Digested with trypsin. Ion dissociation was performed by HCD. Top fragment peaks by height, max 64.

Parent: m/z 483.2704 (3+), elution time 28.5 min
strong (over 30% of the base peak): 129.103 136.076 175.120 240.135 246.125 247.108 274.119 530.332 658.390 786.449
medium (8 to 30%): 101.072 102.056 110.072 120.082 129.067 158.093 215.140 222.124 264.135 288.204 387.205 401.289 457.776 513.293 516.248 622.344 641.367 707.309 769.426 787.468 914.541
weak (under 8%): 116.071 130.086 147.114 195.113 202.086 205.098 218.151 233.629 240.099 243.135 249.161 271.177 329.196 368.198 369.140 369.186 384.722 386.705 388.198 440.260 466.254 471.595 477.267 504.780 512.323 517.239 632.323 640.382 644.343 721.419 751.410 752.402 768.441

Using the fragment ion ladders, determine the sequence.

Given a precursor m/z of 483.2704 and a charge of 3+, the neutral mass equals 1446.789 Da.

y series, read from the C-terminus, beginning at water plus a proton (19.018):
y1 175.120: +156.102 = R
y2 288.204: +113.084 = L/I
y3 401.289: +113.085 = L/I
y4 530.332: +129.043 = E
y5 658.390: +128.058 = Q
y6 786.449: +128.059 = Q
y7 914.541: +128.092 = K
The gap from the last y ion to the whole peptide (MH+) is 533.26, which corresponds to an unassigned stretch

So far the sequence reads [gap 533.26]KQQELLR, with masses in place of the unread parts. L is written for L/I.

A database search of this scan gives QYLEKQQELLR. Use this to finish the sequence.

533.26: QYLE, 533.249 by calculation
Whole peptide: calculated 1446.783 Da, measured 1446.789.

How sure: high, 99%
Identified fragments: a1 = 101.072; imm(E) = 102.056; imm(Y) = 136.076; y1-NH3 = 158.093; y1 = 175.120; LE-CO internal = 215.140; LE internal = 243.135; a2 = 264.135; y2-NH3 = 271.177; b2-H2O = 274.119; y2 = 288.204; y6-H2O²⁺ = 384.722; b6-H2O²⁺ = 386.705; b3-H2O = 387.205; y3 = 401.289; y7²⁺ = 457.776; prec-H2O³⁺ = 477.267; y4-H2O = 512.323; b4-H2O = 516.248; y4 = 530.332; y5-H2O = 640.382; y5-NH3 = 641.367; b5-H2O = 644.343; y5 = 658.390; y6-H2O = 768.441; y6-NH3 = 769.426; y6 = 786.449; y7 = 914.541